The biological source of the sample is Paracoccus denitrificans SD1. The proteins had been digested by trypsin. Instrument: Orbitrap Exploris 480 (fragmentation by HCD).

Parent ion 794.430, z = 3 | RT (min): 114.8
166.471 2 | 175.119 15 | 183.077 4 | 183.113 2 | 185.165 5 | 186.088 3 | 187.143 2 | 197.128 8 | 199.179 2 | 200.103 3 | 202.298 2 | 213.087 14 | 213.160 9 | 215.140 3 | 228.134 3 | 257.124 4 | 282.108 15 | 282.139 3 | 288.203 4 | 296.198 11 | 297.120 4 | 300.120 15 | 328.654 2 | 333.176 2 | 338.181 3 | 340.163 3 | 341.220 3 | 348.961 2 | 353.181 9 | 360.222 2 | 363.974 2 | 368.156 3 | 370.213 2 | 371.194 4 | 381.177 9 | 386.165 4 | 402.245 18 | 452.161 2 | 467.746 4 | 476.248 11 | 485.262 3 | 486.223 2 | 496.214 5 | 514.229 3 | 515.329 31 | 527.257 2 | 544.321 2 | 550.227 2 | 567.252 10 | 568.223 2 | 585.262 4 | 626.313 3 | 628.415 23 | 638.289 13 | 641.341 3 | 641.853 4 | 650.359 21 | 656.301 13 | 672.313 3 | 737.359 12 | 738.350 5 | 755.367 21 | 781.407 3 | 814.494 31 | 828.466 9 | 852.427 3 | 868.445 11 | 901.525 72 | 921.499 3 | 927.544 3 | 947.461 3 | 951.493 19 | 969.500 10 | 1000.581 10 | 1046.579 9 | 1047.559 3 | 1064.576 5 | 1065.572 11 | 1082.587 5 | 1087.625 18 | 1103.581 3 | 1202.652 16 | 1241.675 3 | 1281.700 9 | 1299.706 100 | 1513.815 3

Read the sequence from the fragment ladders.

The precursor, m/z 794.430 with charge state 3+, has neutral mass 2380.268 Da.

y series read C-terminus first; origin at water plus a proton (19.018):
y1 175.119: +156.101 = R
y2 288.203: +113.084 = L/I
y3 402.245: +114.042 = N
y4 515.329: +113.084 = L/I
y5 628.415: +113.086 = L/I
y6 814.494: +186.079 = W
y7 901.525: +87.031 = S
y9 1087.625: +186.100 = maybe S + V; order not shown
y10 1202.652: +115.027 = D
y11 1299.706: +97.054 = P
Taking the last y ion from MH+ leaves 1081.57 = a gap (residues unknown)

b ions in order from the N-terminus, measured from a proton (1.007):
b ion 386.165: +385.158 = a gap (residues unknown)
b ion 514.229: +128.064 = Q
b ion 585.262: +71.033 = A
b ion 656.301: +71.039 = A
b ion 755.367: +99.066 = V
b ion 868.445: +113.078 = L/I
b ion 969.500: +101.055 = T
b ion 1082.587: +113.087 = L/I

Partial sequence: [gap 385.158]QAAVLTLPD[gap 186.100]SWLLNLR. L is written for L/I.

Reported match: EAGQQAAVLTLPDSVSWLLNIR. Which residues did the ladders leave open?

Gap 385.158 -> EAGQ (385.160)
Gap 186.100 -> SV (186.100)
Whole peptide: calculated 2380.275 Da, measured 2380.268.

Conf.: almost certain, 99%
Peak annotations:
175.119 y(1)
183.077 b(2)-18
185.165 internal VL-28
186.088 internal GQ
187.143 internal LT-28
197.128 internal LT-18
200.103 internal QA
213.087 internal PD
213.160 internal VL
215.140 internal LT
228.134 internal LN
257.124 internal QQ
282.108 internal PDS-18
288.203 y(2)
300.120 internal PDS
341.220 internal LLN
368.156 b(4)-18
386.165 b(4)
402.245 y(3)
486.223 internal PDSVS
496.214 b(5)-18
514.229 b(5)
515.329 y(4)
544.321 y(9)^2+
567.252 b(6)-18
585.262 b(6)
628.415 y(5)
638.289 b(7)-18
650.359 y(11)^2+
656.301 b(7)
737.359 b(8)-18
755.367 b(8)
814.494 y(6)
868.445 b(9)
901.525 y(7)
951.493 b(10)-18
969.500 b(10)
1064.576 b(11)-18
1082.587 b(11)
1087.625 y(9)
1202.652 y(10)
1281.700 y(11)-18
1299.706 y(11)